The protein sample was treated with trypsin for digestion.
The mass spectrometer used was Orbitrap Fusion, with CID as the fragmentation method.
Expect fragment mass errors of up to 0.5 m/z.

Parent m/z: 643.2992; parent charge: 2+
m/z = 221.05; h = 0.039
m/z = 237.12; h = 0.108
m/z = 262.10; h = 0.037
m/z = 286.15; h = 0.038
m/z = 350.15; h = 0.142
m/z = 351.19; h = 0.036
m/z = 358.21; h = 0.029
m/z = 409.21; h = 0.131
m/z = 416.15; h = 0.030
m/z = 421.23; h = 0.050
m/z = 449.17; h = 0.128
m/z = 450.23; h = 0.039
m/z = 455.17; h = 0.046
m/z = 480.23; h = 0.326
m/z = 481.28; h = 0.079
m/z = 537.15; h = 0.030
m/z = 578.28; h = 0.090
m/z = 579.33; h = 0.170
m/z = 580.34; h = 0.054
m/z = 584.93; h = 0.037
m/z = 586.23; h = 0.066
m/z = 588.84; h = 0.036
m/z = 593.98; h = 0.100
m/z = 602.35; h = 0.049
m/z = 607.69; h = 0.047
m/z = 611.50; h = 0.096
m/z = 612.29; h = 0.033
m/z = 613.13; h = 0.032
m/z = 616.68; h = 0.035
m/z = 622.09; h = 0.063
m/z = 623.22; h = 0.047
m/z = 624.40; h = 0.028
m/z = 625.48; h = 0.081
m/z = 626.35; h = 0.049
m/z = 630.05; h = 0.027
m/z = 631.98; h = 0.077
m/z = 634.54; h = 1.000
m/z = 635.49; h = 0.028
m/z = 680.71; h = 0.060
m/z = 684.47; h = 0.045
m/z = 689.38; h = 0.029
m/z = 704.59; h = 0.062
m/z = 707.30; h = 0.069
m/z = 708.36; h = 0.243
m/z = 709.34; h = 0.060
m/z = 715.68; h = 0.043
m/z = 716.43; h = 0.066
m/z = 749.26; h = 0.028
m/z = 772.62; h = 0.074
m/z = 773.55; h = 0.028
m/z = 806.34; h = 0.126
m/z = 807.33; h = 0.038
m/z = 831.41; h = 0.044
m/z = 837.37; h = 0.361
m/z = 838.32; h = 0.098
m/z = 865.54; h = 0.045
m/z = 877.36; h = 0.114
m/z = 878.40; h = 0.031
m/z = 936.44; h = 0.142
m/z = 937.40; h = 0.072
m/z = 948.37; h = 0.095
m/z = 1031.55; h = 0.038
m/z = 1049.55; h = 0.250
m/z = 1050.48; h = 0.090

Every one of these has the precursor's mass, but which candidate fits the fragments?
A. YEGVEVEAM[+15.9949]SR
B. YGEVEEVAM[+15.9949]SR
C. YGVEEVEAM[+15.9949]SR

YGEVEEVAM[+15.9949]SR, choice B. Matched b and y ion counts: 11 for A, 14 for B and 10 for C.

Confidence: very high
Annotation: 634.54 [precursor-H2O^2], 837.37 [y7], 480.23 [y4], 708.36 [y6], 579.33 [y5], 350.15 [b3], 936.44 [y8], 409.21 [y3], 449.17 [b4], 806.34 [b7], 877.36 [b8], 838.32 [y7 13C], 578.28 [b5], 481.28 [y4 13C], 937.40 [y8 13C], 707.30 [b6], 709.34 [y6 13C], 580.34 [y5 13C], 421.23 [a4], 450.23 [b4 13C], 221.05 [b2], 807.33 [b7 13C], 262.10 [y2], 351.19 [b3 13C], 878.40 [b8 13C], 689.38 [b6-H2O]